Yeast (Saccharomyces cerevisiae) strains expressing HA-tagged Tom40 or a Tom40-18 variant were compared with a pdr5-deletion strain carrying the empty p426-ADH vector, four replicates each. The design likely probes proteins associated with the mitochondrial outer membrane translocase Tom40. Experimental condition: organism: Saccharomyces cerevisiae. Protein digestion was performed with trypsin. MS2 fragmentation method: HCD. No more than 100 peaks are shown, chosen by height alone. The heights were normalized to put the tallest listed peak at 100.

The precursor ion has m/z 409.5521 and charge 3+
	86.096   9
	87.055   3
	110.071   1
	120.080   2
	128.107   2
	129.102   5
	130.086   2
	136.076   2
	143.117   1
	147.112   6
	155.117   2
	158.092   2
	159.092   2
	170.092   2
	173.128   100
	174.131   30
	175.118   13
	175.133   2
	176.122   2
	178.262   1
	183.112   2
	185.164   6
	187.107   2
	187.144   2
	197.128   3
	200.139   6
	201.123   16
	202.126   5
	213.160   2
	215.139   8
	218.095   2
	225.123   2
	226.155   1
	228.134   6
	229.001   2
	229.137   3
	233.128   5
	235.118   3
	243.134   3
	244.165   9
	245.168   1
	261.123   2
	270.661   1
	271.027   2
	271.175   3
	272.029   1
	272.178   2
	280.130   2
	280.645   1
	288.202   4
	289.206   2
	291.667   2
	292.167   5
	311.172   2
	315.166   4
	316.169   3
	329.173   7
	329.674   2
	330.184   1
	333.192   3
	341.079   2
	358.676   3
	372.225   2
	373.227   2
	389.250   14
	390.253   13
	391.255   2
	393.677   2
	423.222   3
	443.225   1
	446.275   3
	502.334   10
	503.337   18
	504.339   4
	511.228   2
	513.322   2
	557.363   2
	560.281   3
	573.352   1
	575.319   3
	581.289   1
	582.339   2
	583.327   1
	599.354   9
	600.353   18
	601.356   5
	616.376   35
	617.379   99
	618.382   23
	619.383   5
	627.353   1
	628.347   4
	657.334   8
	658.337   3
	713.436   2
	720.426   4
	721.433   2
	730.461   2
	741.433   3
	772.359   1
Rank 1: VLELDPHFEK
ID confidence: good, 90%
Other candidates: n/a
Chemical formula: C57H87N13O17; Mass error: +0.1 ppm; Observed mass: 1225.634 Da; Stretches of unproven order: V1-L2, F8-E9
Ion assignments: immonium L/I at 86.096, y5 at 657.334, y5++ at 329.173, a2 at 185.164, y1 at 147.112, y1-H2O at 129.102, y5 iso1 at 658.337, y3 at 423.222, y4 at 560.281, y1-NH3 at 130.086, b2 at 213.160, immonium F at 120.080, y5++ iso1 at 329.674, y4++ at 280.645, immonium H at 110.071, y7++ at 443.225, y6 at 772.359